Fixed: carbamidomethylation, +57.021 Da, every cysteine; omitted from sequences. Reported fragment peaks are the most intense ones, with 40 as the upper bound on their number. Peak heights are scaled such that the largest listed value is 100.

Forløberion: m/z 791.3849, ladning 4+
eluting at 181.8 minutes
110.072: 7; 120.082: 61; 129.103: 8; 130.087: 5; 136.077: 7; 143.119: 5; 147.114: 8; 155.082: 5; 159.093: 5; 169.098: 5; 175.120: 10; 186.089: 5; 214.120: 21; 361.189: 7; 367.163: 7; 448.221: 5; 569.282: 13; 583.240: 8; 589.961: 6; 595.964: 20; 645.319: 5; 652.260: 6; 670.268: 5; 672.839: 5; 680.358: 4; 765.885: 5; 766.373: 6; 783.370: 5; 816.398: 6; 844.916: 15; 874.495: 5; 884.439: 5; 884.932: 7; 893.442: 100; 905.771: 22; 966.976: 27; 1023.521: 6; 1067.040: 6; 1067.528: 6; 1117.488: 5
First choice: VNFSPPGDTN(deam)SLFPGTWYLERVDEQHR
P(correct): 0.95
Runners-up: none
PTMs: deamidation on N10 | Molecular formula: C142H204N38O45 | Theoretical neutral mass: 3161.4843 Da | Mass error: +8.3 ppm | Matched intensity: 82% | Bond coverage: 13 of 26 | Protein match: Hydroxymethylglutaryl-CoA synthase, mitochondrial (HMGCS2, P54868) | Location: 474-500 | Order taken from the database: V1-N2, P5-N10, Y18-D23, E24-H26
Peak labels: imm. H (110.072); imm. F (120.082); imm. Y (136.077); internal PG (155.082); imm. W (159.093); y1 (175.120); b2 (214.120); b3 (361.189); internal PPGD (367.163); b4 (448.221); y4 (569.282); internal PPGDTN(deam) (583.240); y14+++ (595.964); y10++ (672.839); y11++ (765.885); y12++ (816.398); y13++ (844.916); y14-H2O++ (884.439); y14-NH3++ (884.932); y14++ (893.442); y23+++ (905.771); y15++ (966.976); y16++ (1023.521); y17++ (1067.040); b11 (1117.488)

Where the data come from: Sample: Homo sapiens. The proteins were cleaved with trypsin. Fragmentation was done with HCD.